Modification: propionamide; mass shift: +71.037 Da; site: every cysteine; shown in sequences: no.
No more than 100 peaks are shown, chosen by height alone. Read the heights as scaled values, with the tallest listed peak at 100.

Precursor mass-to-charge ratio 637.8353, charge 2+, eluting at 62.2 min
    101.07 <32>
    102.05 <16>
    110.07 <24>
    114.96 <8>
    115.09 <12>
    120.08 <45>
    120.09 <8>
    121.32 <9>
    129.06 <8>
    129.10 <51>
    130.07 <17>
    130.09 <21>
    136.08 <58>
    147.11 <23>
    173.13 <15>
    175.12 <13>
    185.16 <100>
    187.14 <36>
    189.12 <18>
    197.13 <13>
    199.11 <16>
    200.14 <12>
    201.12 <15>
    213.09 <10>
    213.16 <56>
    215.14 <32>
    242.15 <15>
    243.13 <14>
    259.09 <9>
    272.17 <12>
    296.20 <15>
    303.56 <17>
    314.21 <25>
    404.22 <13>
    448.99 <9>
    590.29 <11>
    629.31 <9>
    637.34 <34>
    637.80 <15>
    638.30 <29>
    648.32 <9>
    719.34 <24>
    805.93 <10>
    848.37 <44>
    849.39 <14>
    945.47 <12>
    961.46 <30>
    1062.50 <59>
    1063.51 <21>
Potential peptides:
1. VLTLEEWQEK (prob. 0.99)
Formula: C58H91N13O19; Theoretical neutral mass: 1273.6554 Da; Mass error: +0.5 ppm; Explained intensity: 59%; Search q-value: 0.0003; From protein: Thiopurine S-methyltransferase (TPMT, Q17QQ2); Residues: 23-32; Organism: Bos taurus; Precursor neutral mass: 1273.656 Da; Order not shown by the fragments: V1-L2, Q8-E9
Fragment ions:
Imm-Q	101.07
Imm-E	102.05
y(1)-H2O	129.10
y(1)-NH3	130.09
y(1)	147.11
a(2)	185.16
int LT-CO	187.14
int LT-H2O	197.13
b(2)	213.16
int LT	215.14
int LE	243.13
int EE	259.09
b(3)-H2O	296.20
b(3)	314.21
y(3)	404.22
y(4)	590.29
prec-NH3^2+	629.31
y(5)	719.34
y(6)	848.37
y(7)	961.46
y(8)	1062.50
y(8) isotope	1063.51

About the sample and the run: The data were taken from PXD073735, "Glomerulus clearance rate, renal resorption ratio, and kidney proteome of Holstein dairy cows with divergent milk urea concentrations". Organism of origin: Bos taurus. Conditions of this sample: strain: German Holstein; material: kidney cortex and medulla; medium: total mixed ration, 15% crude protein. The protease here was trypsin. The mass spectrometer used for acquisition was Q Exactive HF.